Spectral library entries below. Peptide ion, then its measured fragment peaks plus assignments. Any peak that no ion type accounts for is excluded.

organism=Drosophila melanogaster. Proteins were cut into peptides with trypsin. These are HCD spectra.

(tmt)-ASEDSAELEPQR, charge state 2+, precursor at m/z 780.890
102.056	9	immonium E
112.087	6	immonium R-NH3
158.093	21	y1-NH3
175.119	72	y1
230.170	100	tag ion
273.213	24	a1
286.151	18	y2-NH3
288.119	11	int. SAE
301.207	14	b1
332.109	11	int. SED
383.204	40	y3-NH3
388.240	9	b2
400.230	56	y3
489.288	7	a3
517.281	10	b3
632.309	48	b4
642.356	16	y5
701.331	13	b5-H2O
719.340	38	b5
762.383	9	a6
790.378	32	b6
891.428	15	a7
919.422	46	b7
929.469	21	y8
Match probability: 0.99

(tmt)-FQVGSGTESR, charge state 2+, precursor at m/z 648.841
112.087	23	immonium R-NH3
120.081	20	immonium F
158.092	23	y1-NH3
175.119	46	y1
230.170	100	tag ion
245.124	19	y2-NH3
262.151	41	y2
349.243	15	a1
377.238	28	b1
505.297	36	b2
604.364	16	b3
748.419	13	b5
Match probability: 0.99